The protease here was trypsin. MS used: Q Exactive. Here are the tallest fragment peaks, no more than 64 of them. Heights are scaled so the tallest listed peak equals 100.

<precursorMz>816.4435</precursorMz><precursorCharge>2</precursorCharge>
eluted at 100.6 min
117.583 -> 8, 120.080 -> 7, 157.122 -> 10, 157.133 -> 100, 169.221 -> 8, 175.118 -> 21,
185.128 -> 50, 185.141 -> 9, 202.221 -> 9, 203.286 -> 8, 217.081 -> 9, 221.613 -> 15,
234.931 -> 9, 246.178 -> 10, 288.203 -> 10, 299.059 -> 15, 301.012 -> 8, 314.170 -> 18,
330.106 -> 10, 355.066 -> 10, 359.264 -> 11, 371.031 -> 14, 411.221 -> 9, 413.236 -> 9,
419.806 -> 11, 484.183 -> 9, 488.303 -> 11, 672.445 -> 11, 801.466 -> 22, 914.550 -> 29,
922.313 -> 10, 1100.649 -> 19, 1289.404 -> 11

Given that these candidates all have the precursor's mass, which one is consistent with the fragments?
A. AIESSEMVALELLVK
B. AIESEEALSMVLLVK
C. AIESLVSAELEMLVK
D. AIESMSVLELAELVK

The answer is D. Count the b and y ions that match: 4 for A, 4 for B, 4 for C and 8 for D.

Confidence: near certain
Fragment matches:
  246.18 y2
  359.26 y3
  488.30 y4
  801.47 y7
  914.55 y8
  1100.65 y10
  185.13 b2
  314.17 b3
  157.13 a2
  217.08 internal ES
  413.24 internal AELV